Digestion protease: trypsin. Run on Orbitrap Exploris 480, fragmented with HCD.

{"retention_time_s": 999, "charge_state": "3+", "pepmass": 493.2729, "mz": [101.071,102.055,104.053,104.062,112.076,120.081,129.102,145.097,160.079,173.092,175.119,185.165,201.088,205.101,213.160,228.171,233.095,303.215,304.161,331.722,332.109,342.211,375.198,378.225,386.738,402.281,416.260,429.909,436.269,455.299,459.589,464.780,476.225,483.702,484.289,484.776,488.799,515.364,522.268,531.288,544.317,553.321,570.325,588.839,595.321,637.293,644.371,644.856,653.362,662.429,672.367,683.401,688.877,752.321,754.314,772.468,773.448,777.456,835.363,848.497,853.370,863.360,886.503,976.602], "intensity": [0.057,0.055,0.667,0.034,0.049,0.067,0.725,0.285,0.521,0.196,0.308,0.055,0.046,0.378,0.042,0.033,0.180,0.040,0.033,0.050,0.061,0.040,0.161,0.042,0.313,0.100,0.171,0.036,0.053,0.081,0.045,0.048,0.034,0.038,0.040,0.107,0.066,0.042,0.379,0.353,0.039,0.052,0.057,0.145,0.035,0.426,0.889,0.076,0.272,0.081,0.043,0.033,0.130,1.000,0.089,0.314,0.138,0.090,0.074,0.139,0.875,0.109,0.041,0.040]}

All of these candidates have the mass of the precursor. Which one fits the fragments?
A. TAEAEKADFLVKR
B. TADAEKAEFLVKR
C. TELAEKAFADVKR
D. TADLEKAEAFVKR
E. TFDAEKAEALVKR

Chosen: A (TAEAEKADFLVKR).

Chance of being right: 99%
Annotation:
m/z 102.055: imm E
m/z 120.081: imm F
m/z 145.097: a2
m/z 173.092: b2
m/z 175.119: y1
m/z 303.215: y2
m/z 331.722: y5^2+
m/z 402.281: y3
m/z 459.589: y12^3+
m/z 488.799: y8^2+
m/z 515.364: y4
m/z 544.317: y9-H2O^2+
m/z 553.321: y9^2+
m/z 588.839: y10^2+
m/z 644.856: y11-NH3^2+
m/z 653.362: y11^2+
m/z 662.429: y5
m/z 688.877: y12^2+
m/z 777.456: y6
m/z 848.497: y7
m/z 976.602: y8
Likely co-fragmented peptide: MTDDFAER/2 at m/z 492.71, with b2 233.095, y2 304.161, y3 375.198, y4 522.268, y5 637.293, y6 752.321, y7 853.370